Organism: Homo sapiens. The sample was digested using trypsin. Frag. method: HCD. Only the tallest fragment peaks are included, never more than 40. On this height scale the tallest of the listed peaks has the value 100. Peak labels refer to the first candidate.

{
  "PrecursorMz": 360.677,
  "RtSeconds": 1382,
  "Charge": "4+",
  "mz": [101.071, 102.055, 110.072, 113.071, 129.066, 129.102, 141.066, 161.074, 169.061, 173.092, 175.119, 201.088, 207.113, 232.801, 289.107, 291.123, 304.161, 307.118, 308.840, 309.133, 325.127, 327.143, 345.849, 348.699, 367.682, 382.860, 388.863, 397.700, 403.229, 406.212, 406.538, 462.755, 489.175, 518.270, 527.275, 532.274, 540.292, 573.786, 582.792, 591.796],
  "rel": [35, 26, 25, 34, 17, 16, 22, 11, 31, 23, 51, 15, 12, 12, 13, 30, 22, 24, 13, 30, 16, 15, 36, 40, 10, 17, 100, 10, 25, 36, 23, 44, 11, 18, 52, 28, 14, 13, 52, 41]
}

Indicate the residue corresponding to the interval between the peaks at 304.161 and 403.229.
The peaks are 99.068 apart, matching valine (V) with residue mass 99.068.

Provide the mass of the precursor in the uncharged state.
Multiplying (m/z − 1.00728) by 4 gives a neutral mass of 1438.679 Da.

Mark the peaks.
175.119	y1
304.161	y2
403.229	y3
540.292	y4
348.699	y5^2
232.801	y5^3
406.212	y6^2
462.755	y7^2
308.840	y7^3
527.275	y8^2
591.796	y9^2
397.700	y6-NH3^2
518.270	y8-H2O^2
582.792	y9-H2O^2
169.061	b2-H2O
102.055	a1
101.071	internal GA-CO
129.066	internal GA
173.092	internal AE-CO
201.088	internal AE
110.072	immonium H

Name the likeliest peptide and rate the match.
EGAEEIDRHVER
Assignment confidence: firm, 99%
Not ruled out: none

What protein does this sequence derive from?
Pre-mRNA-splicing factor 38B (PRPF38B, Q5VTL8), residues 246 to 257.

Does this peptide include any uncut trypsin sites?
Missed sites: 1, after R8.